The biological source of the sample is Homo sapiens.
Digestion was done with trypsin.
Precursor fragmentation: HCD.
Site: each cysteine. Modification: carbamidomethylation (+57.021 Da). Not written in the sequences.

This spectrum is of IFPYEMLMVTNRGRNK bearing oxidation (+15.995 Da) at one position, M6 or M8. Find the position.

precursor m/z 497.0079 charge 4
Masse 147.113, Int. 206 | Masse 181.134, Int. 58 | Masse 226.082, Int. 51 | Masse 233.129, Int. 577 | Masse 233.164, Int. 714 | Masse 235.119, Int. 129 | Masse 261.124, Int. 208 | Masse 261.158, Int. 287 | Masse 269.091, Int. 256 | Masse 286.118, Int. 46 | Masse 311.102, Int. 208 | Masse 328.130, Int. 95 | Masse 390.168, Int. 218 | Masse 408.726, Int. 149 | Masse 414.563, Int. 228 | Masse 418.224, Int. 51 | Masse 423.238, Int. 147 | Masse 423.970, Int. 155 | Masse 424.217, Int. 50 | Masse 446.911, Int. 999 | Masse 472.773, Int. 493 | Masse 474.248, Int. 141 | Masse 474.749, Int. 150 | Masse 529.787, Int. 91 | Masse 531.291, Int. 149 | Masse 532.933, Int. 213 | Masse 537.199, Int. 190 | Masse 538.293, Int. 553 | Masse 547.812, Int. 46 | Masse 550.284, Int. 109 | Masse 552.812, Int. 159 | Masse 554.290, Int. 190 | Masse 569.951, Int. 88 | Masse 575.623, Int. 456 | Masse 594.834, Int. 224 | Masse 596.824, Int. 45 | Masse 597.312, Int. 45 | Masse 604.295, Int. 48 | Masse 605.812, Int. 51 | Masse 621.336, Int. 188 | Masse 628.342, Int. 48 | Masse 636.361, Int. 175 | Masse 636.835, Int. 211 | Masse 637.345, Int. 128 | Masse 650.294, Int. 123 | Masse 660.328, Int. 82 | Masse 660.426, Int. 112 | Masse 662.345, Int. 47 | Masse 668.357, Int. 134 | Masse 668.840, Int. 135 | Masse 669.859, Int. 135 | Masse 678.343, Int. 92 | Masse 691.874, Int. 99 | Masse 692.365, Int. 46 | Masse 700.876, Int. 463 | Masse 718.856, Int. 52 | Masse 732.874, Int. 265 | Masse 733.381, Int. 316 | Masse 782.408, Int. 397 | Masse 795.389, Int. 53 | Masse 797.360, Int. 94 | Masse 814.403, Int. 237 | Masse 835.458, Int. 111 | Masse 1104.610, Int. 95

Localized to M6: IFPYEM(+15.99)LMVTNRGRNK. What is seen for y9++ at 538.293, y10++ at 594.834 and b6+ at 797.360 fits M6 and does not fit M8.

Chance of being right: 0.99
Assignments:
* 147.113 = y1+
* 233.164 = a2+
* 261.158 = b2+
* 390.168 = PYE internal
* 423.238 = y7++
* 472.773 = y8++
* 537.199 = PYEM(+15.99) internal
* 538.293 = y9++
* 575.623 = b14+++
* 594.834 = y10++
* 662.345 = p+++
* 668.357 = y11++
* 700.876 = y12-CH4SO++
* 732.874 = y12++
* 733.381 = y12++ iso1
* 782.408 = y13-CH4SO++
* 797.360 = b6+
* 814.403 = y13++